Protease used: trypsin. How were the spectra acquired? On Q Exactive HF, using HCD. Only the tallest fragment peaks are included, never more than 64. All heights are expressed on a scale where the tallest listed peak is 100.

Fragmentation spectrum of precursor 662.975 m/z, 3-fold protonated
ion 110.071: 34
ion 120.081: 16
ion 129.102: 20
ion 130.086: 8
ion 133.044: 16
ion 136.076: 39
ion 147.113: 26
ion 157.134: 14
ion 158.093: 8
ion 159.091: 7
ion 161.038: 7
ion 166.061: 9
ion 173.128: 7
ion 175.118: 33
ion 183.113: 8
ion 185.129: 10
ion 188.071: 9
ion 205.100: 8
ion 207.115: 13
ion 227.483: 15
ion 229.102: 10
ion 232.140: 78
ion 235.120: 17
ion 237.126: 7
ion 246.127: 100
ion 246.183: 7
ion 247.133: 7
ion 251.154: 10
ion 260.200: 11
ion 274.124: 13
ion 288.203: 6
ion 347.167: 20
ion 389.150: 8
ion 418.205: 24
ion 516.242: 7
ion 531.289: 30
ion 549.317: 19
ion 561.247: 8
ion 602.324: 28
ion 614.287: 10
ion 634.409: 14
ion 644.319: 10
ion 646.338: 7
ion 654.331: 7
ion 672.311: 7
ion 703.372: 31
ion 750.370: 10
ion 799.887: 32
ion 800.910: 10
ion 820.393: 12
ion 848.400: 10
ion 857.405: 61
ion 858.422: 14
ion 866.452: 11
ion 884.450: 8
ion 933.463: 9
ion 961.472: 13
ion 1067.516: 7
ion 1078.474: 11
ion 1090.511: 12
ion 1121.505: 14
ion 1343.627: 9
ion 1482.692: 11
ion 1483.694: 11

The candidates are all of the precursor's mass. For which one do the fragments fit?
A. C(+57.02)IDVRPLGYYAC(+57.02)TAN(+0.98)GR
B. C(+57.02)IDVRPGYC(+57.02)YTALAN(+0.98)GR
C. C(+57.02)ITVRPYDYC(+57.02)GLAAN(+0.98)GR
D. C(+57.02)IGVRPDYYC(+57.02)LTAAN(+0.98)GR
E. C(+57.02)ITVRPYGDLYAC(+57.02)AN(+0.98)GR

Option B: C(+57.02)IDVRPGYC(+57.02)YTALAN(+0.98)GR. Ion matches (b and y): 12 for A, 19 for B, 7 for C, 8 for D and 6 for E.

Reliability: firm, 99%
Identified fragments:
ion	m/z
y1	175.118
y2	232.140
y3	347.167
y4	418.205
y5	531.289
y6	602.324
y7	703.372
y8	866.452
y12	1343.627
y12^2	672.311
y13^2	750.370
y14^2	799.887
y15^2	857.405
b2	274.124
b3	389.150
b5	644.319
b8	961.472
b9	1121.505
b9^2	561.247
y1-NH3	158.093
y13-NH3	1482.692
y15-H2O^2	848.400
a1	133.044
a2	246.127
a8	933.463
int(AL-CO)	157.134
int(AL)	185.129
imm Y	136.076
y13-NH3 M+1	1483.694